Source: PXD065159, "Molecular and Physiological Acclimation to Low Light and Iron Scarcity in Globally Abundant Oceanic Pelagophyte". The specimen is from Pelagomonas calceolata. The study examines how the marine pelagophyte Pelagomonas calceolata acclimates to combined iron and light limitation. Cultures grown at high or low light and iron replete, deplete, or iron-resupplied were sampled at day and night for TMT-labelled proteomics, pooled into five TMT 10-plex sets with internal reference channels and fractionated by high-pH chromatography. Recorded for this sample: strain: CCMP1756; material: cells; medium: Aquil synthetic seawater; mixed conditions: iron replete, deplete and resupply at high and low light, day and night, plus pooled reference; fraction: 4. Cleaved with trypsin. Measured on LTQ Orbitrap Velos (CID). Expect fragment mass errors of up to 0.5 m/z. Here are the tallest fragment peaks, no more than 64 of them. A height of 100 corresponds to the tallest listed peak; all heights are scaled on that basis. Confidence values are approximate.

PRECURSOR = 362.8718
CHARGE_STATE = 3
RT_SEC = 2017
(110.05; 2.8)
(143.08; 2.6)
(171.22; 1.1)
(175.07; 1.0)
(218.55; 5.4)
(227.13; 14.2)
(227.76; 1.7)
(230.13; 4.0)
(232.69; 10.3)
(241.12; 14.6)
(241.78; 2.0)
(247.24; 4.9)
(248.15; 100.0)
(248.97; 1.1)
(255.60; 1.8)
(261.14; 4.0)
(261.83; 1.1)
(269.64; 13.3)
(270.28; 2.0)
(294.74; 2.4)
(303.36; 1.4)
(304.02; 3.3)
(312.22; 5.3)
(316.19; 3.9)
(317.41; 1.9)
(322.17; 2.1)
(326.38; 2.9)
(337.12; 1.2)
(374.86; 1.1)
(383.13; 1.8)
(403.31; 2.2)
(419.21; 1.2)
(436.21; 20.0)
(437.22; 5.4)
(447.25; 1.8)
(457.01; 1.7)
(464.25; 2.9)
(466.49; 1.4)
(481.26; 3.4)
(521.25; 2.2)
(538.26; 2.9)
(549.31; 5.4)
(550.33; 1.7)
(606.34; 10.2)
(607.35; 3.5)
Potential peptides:
1) [TMT6plex]-NHGINFR [0.99]
Elemental formula: C45[13C]4H76N15[15N]O12 | Calculated monoisotopic mass: 1085.5933 Da | Measured neutral mass: 1085.594 Da | Order not shown by the fragments: F6-R7
Peak assignments:
110.05  imm(H)
241.12  b2^2
248.15  y6^3
269.64  b3^2
316.19  a1
322.17  y2
326.38  b4^2
436.21  y3
437.22  y3 M+1
464.25  b2-NH3
481.26  b2
521.25  b3-NH3
538.26  b3
549.31  y4
550.33  y4 M+1
606.34  y5
607.35  y5 M+1